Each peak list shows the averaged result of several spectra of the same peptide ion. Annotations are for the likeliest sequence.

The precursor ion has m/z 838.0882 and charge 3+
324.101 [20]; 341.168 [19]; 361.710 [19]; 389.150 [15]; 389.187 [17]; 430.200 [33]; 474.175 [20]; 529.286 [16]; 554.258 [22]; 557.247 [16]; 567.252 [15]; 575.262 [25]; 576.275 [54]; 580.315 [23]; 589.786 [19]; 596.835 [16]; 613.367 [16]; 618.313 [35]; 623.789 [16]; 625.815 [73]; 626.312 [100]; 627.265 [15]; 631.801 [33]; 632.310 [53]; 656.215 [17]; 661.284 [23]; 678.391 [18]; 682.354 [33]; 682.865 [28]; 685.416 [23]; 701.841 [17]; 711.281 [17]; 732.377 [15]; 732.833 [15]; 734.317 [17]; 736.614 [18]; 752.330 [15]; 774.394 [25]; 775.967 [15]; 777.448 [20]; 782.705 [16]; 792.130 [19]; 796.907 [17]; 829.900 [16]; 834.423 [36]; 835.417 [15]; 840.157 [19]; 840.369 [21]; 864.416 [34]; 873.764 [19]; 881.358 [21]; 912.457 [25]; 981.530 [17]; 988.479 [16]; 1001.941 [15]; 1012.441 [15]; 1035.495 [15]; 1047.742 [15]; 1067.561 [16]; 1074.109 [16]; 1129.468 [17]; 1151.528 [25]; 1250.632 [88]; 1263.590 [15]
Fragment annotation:
y5	678.391
y6	777.448
y11	1250.632
y11^2	625.815
y12^2	682.354
b4	430.200
b8	864.416
b10	1035.495
b5-18	575.262
int PSSSD	474.175
y11^2+i	626.312
y12^2+i	682.865
Interpretation: IGVC[Carbamidomethyl]YGTLGNNLPSSSDVVQLYR
ID confidence: very likely, 90%
Other possibilities: none
Modified residues: carbamidomethylation on C4 | Chemical formula: C109H174N30O36S | Calculated monoisotopic mass: 2511.2428 Da | Cleavages seen: 7 of 22 | Order taken from the database: I1-C4, Y5-L8, G9-N10, P13-D17, V19-R23

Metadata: Sample origin: Zea mays. The peptide ions were fragmented by CID.